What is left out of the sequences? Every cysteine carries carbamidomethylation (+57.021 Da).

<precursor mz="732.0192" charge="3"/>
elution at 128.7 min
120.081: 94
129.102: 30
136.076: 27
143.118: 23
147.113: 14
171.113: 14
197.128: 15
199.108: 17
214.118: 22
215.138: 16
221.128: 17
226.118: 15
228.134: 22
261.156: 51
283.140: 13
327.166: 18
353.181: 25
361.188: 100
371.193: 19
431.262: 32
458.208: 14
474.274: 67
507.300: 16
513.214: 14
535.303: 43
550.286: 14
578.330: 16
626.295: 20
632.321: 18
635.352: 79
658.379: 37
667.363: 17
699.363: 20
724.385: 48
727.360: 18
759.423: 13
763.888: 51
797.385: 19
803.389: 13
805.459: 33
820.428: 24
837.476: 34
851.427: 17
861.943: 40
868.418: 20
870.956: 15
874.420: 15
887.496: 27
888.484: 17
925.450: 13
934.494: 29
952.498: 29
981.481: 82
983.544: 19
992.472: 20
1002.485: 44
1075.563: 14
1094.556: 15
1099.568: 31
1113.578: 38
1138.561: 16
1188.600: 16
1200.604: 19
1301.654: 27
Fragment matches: 147.113 -> y1 +K | 261.156 -> y2 +N | 431.262 -> y4 +GI | 578.330 -> y5 +F | 635.352 -> y6 +G | 805.459 -> y8 +GI | 934.494 -> y9 +E | 1138.561 -> y11 +GM[+15.9949] | 171.113 -> b2 +GI | 228.134 -> b3 +G | 797.385 -> b9 | 868.418 -> b10 +A | 925.450 -> b11 +G | 129.102 -> y1-H2O | 513.214 -> b6-NH3 | 626.295 -> b7-NH3 | 143.118 -> a2 | 226.118 -> int. GPA | 283.140 -> int. GPAG | 120.081 -> imm F
Likeliest peptide: GIGMGNIGPAGMGM[+15.9949]EGIGFGINK, probability 95%
Formula: C93H152N26O29S3 | Mass error: -1.0 ppm | Share of listed intensity explained: 32% | Protein match: Heterogeneous nuclear ribonucleoprotein M (HNRNPM, P52272) | Protein's organism: Homo sapiens | Stretches of unproven order: G1-I2, M4-P9, G13-M14, G16-I17, G20-I21

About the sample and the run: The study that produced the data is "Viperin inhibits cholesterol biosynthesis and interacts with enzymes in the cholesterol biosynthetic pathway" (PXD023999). The origin of the sample is Homo sapiens. Conditions of this sample: strain: HEK293T; material: cells; genotype: 3x-FLAG-viperin overexpression; treatment: anti-FLAG pull-down; extract: anti-FLAG immunoprecipitation. Digestion was done with trypsin. Data were collected with HCD fragmentation on Orbitrap Fusion.